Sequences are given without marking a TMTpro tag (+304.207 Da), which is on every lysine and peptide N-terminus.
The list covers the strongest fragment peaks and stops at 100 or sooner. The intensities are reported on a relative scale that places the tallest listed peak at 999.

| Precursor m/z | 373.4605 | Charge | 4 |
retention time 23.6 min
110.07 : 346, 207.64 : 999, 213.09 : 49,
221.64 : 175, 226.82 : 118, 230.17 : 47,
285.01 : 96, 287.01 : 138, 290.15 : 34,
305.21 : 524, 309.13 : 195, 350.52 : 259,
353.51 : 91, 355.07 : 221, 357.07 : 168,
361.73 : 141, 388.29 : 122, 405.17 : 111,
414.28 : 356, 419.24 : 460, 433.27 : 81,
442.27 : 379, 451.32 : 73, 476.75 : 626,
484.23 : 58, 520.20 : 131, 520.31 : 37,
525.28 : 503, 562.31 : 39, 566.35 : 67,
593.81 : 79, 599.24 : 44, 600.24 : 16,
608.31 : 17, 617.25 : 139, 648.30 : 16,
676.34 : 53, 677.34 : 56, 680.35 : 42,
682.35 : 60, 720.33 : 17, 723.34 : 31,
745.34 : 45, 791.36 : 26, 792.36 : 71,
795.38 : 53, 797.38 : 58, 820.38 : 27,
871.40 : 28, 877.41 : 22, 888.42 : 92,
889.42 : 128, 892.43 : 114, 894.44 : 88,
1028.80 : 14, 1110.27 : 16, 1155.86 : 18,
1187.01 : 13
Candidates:
* HPDDRDK 0.99
Modifications: only the fixed ones | Monoisotopic mass: 1489.8134 Da | Share of listed intensity explained: 50% | Protein: Solute-binding protein family 3/N-terminal domain-containing protein (Bd0257, Q6MR42) | Position in protein: 189-195 | Order not fixed by the main ion series: none
Labelled peaks:
mz,ion
110.07,immonium H
213.09,internal-PD
221.64,b1^2
305.21,tag ion
350.52,y6^3
361.73,y3^2
414.28,a1
419.24,y4^2
442.27,b1
451.32,y1
476.75,y5^2
525.28,y6^2
566.35,y2
599.24,internal-PDDRD

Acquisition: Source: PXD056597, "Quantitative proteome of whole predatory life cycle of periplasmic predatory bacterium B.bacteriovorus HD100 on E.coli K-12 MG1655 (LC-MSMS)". Organism(s): Bdellovibrio bacteriovorus HD100. Sample conditions: strain: HD100 and K-12 MG1655; material: cell pellet; genotype: wild type; medium: Ca/HEPES buffer. The proteins were cleaved with trypsin. Instrument of acquisition: Orbitrap Fusion Lumos.